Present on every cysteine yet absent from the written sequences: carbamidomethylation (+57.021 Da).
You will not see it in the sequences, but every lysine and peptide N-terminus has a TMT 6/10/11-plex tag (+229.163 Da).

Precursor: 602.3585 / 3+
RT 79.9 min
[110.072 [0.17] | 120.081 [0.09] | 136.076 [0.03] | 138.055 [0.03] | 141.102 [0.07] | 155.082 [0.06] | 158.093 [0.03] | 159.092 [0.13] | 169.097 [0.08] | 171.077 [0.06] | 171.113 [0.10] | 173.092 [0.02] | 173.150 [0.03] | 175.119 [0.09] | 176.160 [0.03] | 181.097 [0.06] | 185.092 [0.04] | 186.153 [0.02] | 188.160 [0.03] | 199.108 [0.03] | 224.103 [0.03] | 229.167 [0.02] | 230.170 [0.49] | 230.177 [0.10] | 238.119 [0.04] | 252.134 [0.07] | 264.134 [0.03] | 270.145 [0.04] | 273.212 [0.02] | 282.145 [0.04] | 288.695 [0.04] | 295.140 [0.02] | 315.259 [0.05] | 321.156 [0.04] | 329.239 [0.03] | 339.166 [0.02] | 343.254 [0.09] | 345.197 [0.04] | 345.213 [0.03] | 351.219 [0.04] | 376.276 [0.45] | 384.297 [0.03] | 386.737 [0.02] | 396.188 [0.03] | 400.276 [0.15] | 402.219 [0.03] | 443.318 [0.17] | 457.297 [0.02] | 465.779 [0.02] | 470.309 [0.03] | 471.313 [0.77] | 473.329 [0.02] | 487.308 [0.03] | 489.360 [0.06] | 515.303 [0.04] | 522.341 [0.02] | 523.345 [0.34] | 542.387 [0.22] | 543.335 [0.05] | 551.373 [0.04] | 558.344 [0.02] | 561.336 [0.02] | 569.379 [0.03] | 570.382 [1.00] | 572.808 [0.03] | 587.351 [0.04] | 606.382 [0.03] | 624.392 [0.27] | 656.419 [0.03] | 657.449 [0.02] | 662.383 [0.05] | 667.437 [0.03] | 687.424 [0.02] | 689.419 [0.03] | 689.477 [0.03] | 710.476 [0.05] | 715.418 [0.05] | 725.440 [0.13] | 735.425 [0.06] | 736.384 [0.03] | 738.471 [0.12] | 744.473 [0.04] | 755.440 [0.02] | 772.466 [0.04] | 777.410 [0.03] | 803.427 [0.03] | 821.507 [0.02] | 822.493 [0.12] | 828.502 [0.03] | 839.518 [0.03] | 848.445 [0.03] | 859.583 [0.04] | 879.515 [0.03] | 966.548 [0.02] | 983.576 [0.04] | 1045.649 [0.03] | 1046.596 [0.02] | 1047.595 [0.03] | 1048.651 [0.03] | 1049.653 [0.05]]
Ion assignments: y1 376.276, y2 523.345, y3 624.392, y4 725.440, y5 822.493, y6 879.515, y7 966.548, b1 343.254, b2 400.276, b3 471.313, b4 570.382, b5 667.437, b6 738.471, b7 839.518, b9 983.576, y3-H2O 606.382, b7-H2O 821.507, a1 315.259, a3 443.318, a4 542.387, a6 710.476, internal PA-CO 141.102, internal GP 155.082, internal PA 169.097, internal AV 171.113, internal AT 173.092, internal PT-H2O 181.097, internal PT 199.108, internal PAT-H2O 252.134, internal PAT 270.145, immonium F 120.081, cleaved tag 230.170
Likeliest peptide: LGAVPATSGPTTFK
ID confidence: confident
Formula: C77[13C]8H139N17[15N]2O23
Precursor mass error: +2.0 ppm
Explained intensity: 67%
Cleavages seen: 13 of 13
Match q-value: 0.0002
Protein: Zinc finger protein 512 (ZNF512, Q96ME7)
Protein positions: 5-18
Protein's organism: Homo sapiens
Measured neutral mass: 1804.054 Da
Residues the ladder does not order: none

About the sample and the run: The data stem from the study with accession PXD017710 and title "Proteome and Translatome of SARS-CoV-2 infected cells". The sample derives from Homo sapiens. Experimental condition: run type: fraction series; material: cells; fraction: 7. Digested with trypsin. Setup: Q Exactive HF, HCD.